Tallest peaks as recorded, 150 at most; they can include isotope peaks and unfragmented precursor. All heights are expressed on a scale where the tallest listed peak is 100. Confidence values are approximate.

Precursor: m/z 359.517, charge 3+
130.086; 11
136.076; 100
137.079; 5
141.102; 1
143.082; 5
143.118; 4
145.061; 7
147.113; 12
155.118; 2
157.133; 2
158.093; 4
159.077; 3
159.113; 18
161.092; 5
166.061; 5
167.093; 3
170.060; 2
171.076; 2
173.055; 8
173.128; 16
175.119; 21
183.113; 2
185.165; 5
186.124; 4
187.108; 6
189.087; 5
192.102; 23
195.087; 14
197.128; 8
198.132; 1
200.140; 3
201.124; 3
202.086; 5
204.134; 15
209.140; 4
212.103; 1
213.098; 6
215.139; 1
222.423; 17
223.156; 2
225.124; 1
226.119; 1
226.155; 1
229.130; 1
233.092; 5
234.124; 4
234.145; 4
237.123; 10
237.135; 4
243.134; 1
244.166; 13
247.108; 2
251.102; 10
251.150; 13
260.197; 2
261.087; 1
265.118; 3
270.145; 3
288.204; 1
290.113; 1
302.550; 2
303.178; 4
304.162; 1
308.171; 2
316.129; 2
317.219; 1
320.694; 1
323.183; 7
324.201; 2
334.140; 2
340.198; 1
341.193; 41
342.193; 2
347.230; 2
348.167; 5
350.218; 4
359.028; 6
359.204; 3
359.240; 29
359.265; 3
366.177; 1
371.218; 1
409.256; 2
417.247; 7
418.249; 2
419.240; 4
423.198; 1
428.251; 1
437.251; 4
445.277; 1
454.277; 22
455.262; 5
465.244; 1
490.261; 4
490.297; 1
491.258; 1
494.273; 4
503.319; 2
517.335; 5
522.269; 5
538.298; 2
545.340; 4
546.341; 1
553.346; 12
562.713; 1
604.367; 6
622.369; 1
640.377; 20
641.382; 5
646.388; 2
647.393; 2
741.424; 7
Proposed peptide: GDYTSVIHGK
Posterior probability: 99%
Share of listed intensity explained: 51%; Cleavages seen: 8 of 9; From protein: 4-hydroxy-3-methylbut-2-enyl diphosphate reductase (KK1_012327, A0A151TG73); Protein positions: 219-228; Neutral mass: 1075.529 Da; Stretches of unproven order: G1-D2
Annotated peaks: 130.09 [y1-17]; 136.08 [immonium Y]; 137.08 [immonium Y isotope]; 145.06 [a2]; 147.11 [y1]; 161.09 [int TS-28]; 167.09 [int HG-28]; 171.08 [int TS-18]; 173.06 [b2]; 186.12 [y2-18]; 187.11 [y2-17]; 189.09 [int TS]; 195.09 [int HG]; 204.13 [y2]; 223.16 [int IH-28]; 237.12 [int YT-28]; 247.11 [int YT-18]; 251.15 [int IH]; 265.12 [int YT]; 308.17 [int IHG]; 320.69 [y6^2]; 323.18 [y3-18]; 341.19 [y3]; 342.19 [y3 isotope]; 350.22 [int VIH]; 371.22 [y7^2]; 437.25 [y4-17]; 454.28 [y4]; 553.35 [y5]; 622.37 [y6-18]; 640.38 [y6]; 641.38 [y6 isotope]; 741.42 [y7]

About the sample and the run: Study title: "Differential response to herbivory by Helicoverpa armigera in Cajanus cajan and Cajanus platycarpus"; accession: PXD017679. Organism(s): Cajanus cajan. Sample details: material: leaf. The proteins had been digested by trypsin. Spectra from Q Exactive HF.